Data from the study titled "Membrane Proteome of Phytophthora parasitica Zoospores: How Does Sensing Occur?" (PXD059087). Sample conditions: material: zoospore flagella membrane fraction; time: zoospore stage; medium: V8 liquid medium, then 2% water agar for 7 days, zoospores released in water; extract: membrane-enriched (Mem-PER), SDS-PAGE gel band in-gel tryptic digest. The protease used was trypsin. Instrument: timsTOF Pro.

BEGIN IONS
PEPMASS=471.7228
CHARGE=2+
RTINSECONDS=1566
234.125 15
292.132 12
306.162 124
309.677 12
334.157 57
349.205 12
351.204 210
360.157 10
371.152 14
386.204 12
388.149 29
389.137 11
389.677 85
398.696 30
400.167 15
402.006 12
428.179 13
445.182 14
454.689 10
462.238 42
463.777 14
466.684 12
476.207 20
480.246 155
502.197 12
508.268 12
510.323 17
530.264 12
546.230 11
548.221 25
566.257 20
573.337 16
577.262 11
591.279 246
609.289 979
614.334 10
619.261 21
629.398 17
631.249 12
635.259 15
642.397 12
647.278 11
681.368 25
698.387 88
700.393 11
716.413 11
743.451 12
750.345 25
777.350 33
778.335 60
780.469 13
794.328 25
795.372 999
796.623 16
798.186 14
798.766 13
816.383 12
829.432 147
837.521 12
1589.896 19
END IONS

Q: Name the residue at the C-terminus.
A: Lysine, symbol K.

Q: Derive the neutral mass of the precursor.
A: The expression (m/z − 1.00728) × 2 evaluates to 941.431 Da.

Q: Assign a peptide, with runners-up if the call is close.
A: FWEEFGK
Match probability: 0.99

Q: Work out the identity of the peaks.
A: 351.204 [y3 +FGK] | 480.246 [y4 +E] | 609.289 [y5 +E] | 795.372 [y6 +W] | 334.157 [b2 +FW] | 462.238 [y4-H2O] | 591.279 [y5-H2O] | 777.350 [y6-H2O] | 389.677 [y6-NH3++] | 445.182 [b3-H2O] | 306.162 [a2]

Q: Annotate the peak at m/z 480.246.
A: Assignment for m/z 480.246: y4, i.e. the last 4 residues (EFGK), charge 1+.